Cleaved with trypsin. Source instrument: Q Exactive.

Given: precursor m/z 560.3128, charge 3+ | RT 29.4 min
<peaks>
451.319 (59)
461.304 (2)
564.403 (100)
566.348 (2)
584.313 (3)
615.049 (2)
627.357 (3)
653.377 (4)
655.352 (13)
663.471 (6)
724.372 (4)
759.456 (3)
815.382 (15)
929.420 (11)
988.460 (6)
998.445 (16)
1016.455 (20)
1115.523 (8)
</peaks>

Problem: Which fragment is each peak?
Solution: 451.319 y1 | 564.403 y2 | 584.313 b5 | 627.357 a6 | 655.352 b6 | 663.471 y3 | 815.382 b7 | 929.420 b8 | 988.460 a9 | 998.445 b9-H2O | 1016.455 b9 | 1115.523 b10

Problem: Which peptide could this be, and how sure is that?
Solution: IERANAC[Carbamidomethyl]NSVIK[TMTpro] (confidence 0.99)

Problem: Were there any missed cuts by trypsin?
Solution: No cut occurred after R3, so the count is 1.

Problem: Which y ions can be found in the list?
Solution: y1, y2 and y3.